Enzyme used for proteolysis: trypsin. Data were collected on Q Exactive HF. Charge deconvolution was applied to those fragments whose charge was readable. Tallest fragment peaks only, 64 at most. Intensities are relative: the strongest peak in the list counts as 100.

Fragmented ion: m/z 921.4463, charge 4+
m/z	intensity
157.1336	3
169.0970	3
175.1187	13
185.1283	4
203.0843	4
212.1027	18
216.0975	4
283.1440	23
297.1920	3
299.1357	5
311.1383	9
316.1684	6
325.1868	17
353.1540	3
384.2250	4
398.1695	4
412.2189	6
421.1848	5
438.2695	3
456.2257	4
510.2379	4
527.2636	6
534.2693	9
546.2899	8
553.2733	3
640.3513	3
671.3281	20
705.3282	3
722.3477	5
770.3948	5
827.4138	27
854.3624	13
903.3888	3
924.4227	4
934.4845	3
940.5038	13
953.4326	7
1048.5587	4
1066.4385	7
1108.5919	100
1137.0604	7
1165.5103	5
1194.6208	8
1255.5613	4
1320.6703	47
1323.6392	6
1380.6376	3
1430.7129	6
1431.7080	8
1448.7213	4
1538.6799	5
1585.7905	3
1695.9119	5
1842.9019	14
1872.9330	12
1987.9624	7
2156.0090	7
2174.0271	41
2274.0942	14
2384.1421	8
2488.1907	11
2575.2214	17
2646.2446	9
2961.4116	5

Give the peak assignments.
y1+ +R: 175.1187
y3+ +MD: 421.1848
y4+ +L: 534.2693
y5+ +H: 671.3281
y6+ +V: 770.3948
y7+ +G: 827.4138
y8+ +I: 940.5038
y10+ +PA: 1108.5919
y12+ +PD: 1320.6703
y13+ +Q: 1448.7213
y14+ +H: 1585.7905
y17+ +SLS: 1872.9330
y18+ +D: 1987.9624
y20+ +GE: 2174.0271
y21++ +V: 1137.0604
y23+ +SQ: 2488.1907
y25+ +AS: 2646.2446
y25++: 1323.6392
y28+ +MAL: 2961.4116
b2+ +FY: 311.1383
b3+ +S: 398.1695
b6+ +PNI: 722.3477
b8+ +MA: 924.4227
y10-NH3++: 546.2899
y13-H2O+: 1430.7129
y13-NH3+: 1431.7080
y20-H2O+: 2156.0090
y22-NH3+: 2384.1421
b6-NH3+: 705.3282
a2+: 283.1440
int. AL-CO: 157.1336
int. PA: 169.0970
int. AL: 185.1283
int. MA: 203.0843
int. PN: 212.1027
int. SQ: 216.0975
int. SPN: 299.1357
int. IMA: 316.1684
int. PNI: 325.1868
int. SHQ: 353.1540
int. SPNI: 412.2189
int. PAIGV: 438.2695
int. PNIM: 456.2257
int. PNIMA: 527.2636
int. PNIMAL: 640.3513

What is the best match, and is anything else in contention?
FYSPNIMALASSQVGEDSLSHQPDPAIGVHLMDR
Confidence: 99%

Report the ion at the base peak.
m/z 1108.5919 = y10+; the last 10 residues (PAIGVHLMDR), charge 1+.

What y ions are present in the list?
y1, y3, y4, y5, y6, y7, y8, y10, y12, y13, y14, y17, y18, y20, y21, y23, y25 and y28.